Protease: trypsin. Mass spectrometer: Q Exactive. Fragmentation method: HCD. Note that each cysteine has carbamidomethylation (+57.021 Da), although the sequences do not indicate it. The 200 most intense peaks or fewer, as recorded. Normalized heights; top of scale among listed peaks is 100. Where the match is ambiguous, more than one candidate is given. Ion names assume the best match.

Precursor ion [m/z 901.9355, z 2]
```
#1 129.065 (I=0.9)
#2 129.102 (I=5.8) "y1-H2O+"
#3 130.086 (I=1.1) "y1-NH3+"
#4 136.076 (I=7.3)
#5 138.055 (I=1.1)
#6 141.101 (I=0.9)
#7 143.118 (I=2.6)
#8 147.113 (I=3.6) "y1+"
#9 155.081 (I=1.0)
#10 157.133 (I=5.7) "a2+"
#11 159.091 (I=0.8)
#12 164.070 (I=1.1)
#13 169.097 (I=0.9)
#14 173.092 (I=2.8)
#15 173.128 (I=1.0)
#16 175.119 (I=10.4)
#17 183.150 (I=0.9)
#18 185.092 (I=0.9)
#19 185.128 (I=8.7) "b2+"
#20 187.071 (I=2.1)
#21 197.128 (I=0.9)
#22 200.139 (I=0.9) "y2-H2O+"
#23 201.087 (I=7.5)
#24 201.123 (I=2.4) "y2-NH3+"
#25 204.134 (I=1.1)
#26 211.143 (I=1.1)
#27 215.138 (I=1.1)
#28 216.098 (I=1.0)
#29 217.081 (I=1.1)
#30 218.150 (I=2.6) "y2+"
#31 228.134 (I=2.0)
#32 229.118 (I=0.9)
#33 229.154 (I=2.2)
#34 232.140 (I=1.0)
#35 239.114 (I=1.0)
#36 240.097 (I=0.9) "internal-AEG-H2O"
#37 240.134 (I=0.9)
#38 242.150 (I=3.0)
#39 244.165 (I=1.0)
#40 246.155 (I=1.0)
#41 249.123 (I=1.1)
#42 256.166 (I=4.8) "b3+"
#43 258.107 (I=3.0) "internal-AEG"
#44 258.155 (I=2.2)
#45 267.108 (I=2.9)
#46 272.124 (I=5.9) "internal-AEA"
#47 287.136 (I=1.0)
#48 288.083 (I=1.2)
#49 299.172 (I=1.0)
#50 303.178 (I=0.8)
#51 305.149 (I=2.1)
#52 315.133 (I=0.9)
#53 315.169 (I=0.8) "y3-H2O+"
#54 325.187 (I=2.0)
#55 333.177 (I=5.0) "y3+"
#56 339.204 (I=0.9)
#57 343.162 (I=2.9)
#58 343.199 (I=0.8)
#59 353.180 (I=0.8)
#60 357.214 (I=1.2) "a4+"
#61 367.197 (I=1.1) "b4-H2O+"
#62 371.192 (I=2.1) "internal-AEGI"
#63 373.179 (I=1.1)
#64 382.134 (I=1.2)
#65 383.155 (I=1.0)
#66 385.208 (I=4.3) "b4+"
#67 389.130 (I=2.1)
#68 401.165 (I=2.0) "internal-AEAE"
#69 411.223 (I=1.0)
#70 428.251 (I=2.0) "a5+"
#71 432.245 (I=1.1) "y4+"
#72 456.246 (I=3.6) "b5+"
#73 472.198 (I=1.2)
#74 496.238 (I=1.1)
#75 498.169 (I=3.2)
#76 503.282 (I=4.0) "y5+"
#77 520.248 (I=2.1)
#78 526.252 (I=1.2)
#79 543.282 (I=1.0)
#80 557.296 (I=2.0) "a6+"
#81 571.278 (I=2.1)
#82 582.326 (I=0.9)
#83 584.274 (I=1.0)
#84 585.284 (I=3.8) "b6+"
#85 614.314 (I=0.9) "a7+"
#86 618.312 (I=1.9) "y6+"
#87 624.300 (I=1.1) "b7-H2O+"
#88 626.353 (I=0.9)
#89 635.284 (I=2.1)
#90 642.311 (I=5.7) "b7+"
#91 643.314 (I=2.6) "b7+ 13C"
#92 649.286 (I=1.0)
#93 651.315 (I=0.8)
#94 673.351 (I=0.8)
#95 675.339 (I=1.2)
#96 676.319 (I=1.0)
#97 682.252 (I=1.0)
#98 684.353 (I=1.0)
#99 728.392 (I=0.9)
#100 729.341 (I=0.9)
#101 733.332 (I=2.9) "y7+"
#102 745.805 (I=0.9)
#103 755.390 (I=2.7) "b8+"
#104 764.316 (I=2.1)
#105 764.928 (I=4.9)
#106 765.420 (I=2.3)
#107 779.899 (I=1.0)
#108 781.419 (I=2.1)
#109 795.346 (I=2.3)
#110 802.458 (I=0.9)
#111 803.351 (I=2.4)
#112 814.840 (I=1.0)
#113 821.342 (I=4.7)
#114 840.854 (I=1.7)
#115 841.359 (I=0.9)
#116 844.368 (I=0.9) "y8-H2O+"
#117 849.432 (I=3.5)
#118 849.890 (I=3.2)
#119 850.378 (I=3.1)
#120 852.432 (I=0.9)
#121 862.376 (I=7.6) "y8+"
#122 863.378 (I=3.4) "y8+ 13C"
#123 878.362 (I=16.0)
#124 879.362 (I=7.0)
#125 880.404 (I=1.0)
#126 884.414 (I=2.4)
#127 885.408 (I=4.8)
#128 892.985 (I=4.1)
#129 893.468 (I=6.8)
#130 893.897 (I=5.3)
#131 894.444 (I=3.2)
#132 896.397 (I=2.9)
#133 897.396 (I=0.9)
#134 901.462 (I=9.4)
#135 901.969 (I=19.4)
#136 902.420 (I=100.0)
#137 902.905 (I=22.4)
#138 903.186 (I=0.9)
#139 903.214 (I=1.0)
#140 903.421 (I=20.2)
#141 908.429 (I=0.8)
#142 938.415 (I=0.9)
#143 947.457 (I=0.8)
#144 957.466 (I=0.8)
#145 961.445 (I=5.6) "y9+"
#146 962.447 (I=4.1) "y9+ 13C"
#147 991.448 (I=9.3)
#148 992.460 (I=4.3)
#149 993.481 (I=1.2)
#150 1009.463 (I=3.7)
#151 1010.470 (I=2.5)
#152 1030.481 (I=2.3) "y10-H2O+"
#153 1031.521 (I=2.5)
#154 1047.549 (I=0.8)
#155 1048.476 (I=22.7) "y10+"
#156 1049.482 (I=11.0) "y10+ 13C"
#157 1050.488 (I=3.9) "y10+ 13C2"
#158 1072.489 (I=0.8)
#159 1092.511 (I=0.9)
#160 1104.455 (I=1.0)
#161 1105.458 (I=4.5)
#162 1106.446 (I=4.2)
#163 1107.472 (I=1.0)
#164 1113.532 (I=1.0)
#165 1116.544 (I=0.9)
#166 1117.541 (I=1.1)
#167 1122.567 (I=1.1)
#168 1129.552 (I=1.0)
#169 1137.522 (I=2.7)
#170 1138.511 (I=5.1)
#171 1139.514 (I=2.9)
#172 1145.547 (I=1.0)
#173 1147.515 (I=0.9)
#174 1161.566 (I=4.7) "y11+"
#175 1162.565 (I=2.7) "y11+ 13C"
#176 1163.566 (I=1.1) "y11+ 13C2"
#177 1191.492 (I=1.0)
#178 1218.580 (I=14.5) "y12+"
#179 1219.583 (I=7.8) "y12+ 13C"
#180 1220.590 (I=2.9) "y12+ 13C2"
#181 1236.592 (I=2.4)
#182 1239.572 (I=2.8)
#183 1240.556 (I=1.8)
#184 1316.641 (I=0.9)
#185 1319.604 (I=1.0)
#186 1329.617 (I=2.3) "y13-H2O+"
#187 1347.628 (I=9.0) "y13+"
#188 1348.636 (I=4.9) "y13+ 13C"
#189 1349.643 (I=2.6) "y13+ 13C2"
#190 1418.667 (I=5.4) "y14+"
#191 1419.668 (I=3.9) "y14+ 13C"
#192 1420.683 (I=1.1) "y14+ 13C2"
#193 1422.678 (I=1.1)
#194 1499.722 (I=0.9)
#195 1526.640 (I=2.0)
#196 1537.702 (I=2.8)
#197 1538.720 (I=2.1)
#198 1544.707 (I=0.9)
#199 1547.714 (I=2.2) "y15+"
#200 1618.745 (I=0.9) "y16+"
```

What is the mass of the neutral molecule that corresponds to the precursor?
Evaluating 2 × (m/z − 1.00728) gives 1801.856 Da.

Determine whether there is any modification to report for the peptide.
None to report.

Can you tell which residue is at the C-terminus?
Lysine, written K.

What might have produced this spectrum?
ALAEAEGISVEDDAVDAK (confident)

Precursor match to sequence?
Expected m/z 901.9364; deviation -0.9 ppm.

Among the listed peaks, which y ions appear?
y1, y2, y3, y4, y5, y6, y7, y8, y9, y10, y11, y12, y13, y14, y15 and y16.

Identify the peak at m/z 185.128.
m/z 185.128 is assigned as b2+, that is, the first 2 residues (AL), charge 1+.